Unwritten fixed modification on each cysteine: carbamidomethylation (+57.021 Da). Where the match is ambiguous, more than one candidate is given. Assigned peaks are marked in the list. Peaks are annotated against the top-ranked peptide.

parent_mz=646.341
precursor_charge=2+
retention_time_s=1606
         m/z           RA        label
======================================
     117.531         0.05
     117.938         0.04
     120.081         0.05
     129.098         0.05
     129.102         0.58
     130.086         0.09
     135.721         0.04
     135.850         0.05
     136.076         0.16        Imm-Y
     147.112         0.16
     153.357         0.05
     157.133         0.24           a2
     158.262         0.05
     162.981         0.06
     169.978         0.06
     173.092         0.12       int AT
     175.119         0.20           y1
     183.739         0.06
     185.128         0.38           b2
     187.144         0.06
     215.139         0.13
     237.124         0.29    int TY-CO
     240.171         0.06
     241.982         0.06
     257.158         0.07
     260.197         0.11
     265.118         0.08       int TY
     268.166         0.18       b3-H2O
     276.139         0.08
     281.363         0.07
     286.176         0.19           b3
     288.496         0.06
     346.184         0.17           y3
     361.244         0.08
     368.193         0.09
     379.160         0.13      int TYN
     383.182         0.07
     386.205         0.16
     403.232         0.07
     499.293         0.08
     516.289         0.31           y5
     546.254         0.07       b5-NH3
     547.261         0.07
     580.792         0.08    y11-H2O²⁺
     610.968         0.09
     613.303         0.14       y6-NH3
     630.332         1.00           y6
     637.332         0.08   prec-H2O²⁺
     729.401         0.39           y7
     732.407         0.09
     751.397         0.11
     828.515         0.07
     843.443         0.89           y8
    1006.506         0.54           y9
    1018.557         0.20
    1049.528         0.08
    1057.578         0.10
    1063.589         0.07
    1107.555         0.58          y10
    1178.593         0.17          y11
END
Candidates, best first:
- IATYNVNGINGR (high)
Modified residues: none
Calculated monoisotopic mass: 1290.6680 Da
Backbone bonds with an ion: 9 of 11
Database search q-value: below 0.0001
From protein: Exodeoxyribonuclease III Xth (Fjoh_1964, A5FIG5)
Location: 3-14
Protein's organism: Flavobacterium johnsoniae
Precursor neutral mass: 1290.667 Da
Order not fixed by the main ion series: G8-I9, N10-G11

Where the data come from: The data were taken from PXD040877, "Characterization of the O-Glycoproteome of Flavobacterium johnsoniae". Sample origin: Flavobacterium johnsoniae UW101. The sample: strain: UW101; extract: SDS-PAGE gel bands, trypsin digest. Protein cleavage by trypsin. The spectra were recorded on Orbitrap Fusion Lumos.